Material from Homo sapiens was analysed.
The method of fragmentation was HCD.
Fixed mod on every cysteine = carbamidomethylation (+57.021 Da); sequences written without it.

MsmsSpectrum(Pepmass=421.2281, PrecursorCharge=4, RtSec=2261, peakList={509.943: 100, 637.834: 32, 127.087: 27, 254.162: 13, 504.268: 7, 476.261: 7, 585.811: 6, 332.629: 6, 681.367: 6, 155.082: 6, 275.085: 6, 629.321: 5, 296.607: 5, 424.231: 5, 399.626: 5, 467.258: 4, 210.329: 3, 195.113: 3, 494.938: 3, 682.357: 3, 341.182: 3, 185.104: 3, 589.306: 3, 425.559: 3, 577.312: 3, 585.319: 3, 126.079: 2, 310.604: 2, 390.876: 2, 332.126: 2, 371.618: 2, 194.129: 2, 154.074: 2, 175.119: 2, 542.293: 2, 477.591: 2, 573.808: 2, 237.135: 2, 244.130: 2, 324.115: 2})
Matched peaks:
ion	m/z
y2	244.13
y3	341.18
y6	681.37
y9^2	476.26
y11^2	589.31
y12^2	637.83
y12^3	425.56
y13^3	477.59
y14^3	509.94
y15^3	542.29
b2	155.08
y9-H2O^2	467.26
y12-NH3^2	629.32
b6-NH3	585.32
a2	127.09
int. PP	195.11
int. PR	254.16
int. PRPPQ[+0.9840]	577.31
Suggested sequence: GPPRPPQ[+0.9840]GGRPSRPPQ (99%)
Calculated monoisotopic mass: 1680.8808 Da | Error: +1.5 ppm | Explained intensity: 75% | Observed mass: 1680.883 Da | Order not fixed by the main ion series: P6-Q7, G8-R10, P11-R13, P15-Q16